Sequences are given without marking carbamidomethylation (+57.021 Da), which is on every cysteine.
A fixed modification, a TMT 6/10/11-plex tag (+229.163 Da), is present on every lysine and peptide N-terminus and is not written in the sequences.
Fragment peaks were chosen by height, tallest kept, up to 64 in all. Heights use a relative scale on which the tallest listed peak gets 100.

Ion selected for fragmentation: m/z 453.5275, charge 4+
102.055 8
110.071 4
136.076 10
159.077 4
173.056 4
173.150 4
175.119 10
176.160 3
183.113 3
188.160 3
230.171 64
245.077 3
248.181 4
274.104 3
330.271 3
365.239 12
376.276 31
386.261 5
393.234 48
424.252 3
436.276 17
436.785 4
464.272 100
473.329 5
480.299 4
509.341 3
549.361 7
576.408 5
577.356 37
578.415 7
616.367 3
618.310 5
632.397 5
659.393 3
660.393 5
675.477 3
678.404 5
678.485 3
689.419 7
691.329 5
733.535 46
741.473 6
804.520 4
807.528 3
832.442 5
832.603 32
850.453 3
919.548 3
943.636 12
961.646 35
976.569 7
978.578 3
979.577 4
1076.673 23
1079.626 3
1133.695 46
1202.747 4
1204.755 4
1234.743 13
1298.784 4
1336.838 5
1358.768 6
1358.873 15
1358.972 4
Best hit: YALTGDEVKK
Chance of being right: 0.99
Elemental formula: C74[13C]12H142N15[15N]3O23; Calculated mass: 1810.0809 Da; Precursor mass error: +0.0 ppm; Intensity explained: 76%; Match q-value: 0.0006
Fragment matches: 464.272 b2, 230.171 cleaved tag, 393.234 b1, 733.535 y2, 1133.695 y6, 577.356 b3, 961.646 y4, 832.603 y3, 376.276 y1, 1076.673 y5, 436.276 a2, 1234.743 y7, 943.636 y4-H2O, 365.239 a1, 136.076 immonium Y, 102.055 immonium E, 549.361 a3, 660.393 b4-H2O, 678.404 b4, 832.442 b6-H2O, 159.077 TG internal, 173.056 GD internal, 850.453 b6, 274.104 TGD internal, 245.077 DE internal

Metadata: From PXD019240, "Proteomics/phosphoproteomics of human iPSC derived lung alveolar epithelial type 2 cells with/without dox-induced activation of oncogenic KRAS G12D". The sample was taken from Homo sapiens. Sample details: strain: iPSC line with NKX2-1 GFP and SFTPC tdTomato reporters; material: iPSC-derived alveolar epithelial type 2 cells; genotype: doxycycline-inducible KRAS G12D in AAVS1; extract: whole proteome; tmt mix: doxycycline vs vehicle. Proteolysis was carried out with trypsin. Mass spectrometer: Q Exactive HF-X. Note that fragments of known charge are reported as if singly charged.